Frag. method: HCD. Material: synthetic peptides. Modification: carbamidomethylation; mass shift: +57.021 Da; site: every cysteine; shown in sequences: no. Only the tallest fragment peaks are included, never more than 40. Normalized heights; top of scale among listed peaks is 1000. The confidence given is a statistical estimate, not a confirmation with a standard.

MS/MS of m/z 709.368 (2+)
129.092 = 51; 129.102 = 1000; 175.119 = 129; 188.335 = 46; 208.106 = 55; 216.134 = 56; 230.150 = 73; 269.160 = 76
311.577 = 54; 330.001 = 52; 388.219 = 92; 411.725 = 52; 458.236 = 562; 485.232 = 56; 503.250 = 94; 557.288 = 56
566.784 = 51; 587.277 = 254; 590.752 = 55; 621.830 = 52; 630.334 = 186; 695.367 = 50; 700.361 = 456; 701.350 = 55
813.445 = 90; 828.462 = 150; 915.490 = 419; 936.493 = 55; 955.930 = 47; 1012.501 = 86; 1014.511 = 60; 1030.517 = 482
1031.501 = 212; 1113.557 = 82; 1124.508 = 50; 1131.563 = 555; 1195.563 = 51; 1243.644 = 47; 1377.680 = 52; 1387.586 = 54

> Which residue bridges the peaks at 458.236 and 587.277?
It works out to 129.041, which fits glutamate (E) (residue mass 129.043).

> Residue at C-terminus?
Arginine, R.

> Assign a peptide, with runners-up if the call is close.
- GTKTDSKIEGPER | 99%

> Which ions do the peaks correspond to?
458.236 y4, 1131.563 y10, 1030.517 y9, 700.361 y6, 915.490 y8, 587.277 y5, 630.334 y11++, 828.462 y7, 175.119 y1, 503.250 b5, 388.219 b4, 813.445 b8-H2O, 1012.501 y9-H2O, 1113.557 y10-H2O, 269.160 b3-H2O, 230.150 int TK, 216.134 int SK, 485.232 b5-H2O, 701.350 b7-NH3

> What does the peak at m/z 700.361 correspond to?
The ion y6 gives the peak at m/z 700.361; it corresponds to the last 6 residues (IEGPER), charge 1+.

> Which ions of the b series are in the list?
b4 and b5.

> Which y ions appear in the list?
y1, y4, y5, y6, y7, y8, y9, y10 and y11.